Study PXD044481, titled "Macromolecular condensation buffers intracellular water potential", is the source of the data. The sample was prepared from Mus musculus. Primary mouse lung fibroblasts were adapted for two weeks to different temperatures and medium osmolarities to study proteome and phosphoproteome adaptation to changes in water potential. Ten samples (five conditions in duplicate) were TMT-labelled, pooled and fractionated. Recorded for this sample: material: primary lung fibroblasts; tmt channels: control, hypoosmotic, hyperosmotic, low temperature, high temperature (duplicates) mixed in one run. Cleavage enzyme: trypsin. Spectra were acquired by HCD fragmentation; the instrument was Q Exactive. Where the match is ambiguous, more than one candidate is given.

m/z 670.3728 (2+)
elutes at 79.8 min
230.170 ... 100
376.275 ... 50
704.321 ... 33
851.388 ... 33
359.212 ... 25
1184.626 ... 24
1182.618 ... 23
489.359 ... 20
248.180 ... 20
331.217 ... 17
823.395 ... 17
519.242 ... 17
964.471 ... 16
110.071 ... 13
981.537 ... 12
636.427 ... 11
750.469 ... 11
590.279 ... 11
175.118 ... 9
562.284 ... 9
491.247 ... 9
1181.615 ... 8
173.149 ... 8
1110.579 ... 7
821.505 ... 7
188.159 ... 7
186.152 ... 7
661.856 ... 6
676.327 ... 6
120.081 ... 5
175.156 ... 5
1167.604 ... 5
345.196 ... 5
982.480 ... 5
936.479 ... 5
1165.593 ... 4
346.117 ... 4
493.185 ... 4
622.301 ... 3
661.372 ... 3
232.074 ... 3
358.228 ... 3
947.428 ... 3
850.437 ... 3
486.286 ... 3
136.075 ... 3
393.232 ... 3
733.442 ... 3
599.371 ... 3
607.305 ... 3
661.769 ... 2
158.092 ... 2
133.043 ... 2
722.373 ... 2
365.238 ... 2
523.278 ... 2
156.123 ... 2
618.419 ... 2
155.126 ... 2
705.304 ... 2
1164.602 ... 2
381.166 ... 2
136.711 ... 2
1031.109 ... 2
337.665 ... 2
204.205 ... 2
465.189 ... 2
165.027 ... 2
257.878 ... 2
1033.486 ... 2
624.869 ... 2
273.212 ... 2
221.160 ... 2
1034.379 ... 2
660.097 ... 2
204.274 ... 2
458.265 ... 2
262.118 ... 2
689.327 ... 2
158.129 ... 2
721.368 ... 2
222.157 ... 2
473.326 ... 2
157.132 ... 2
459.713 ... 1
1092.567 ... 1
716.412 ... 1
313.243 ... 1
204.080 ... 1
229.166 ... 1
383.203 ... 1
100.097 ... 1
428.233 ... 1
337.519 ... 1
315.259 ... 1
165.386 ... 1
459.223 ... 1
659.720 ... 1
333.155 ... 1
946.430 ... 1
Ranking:
#1 (tmt)-EC(cam)ANFIK(tmt) - almost certain
Elemental formula: C54[13C]8H100N12[15N]2O16S
Mass error: -4.6 ppm
Explained intensity: 64%
Bonds covered: 6 of 6
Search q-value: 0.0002
Protein: Semaphorin-3A (Sema3a, O08665)
Location: 113-119
Protein's organism: Mus musculus
Observed mass: 1338.731 Da
Order taken from the database: none
Peaks accounted for: [(120.081, "imm(F)"), (133.043, "imm(C(cam))"), (204.080, "C(cam)A-CO internal"), (230.170, "cleaved tag"), (232.074, "C(cam)A internal"), (262.118, "NF internal"), (331.217, "a1"), (333.155, "ANF internal"), (346.117, "C(cam)AN internal"), (359.212, "b1"), (376.275, "y1"), (489.359, "y2"), (491.247, "a2"), (493.185, "C(cam)ANF internal"), (519.242, "b2"), (562.284, "a3"), (590.279, "b3"), (618.419, "y3-H2O"), (636.427, "y3"), (661.372, "parent-H2O++"), (661.856, "parent-NH3++"), (676.327, "a4"), (704.321, "b4"), (733.442, "y4-NH3"), (750.469, "y4"), (821.505, "y5"), (823.395, "a5"), (851.388, "b5"), (936.479, "a6"), (964.471, "b6"), (981.537, "y6")]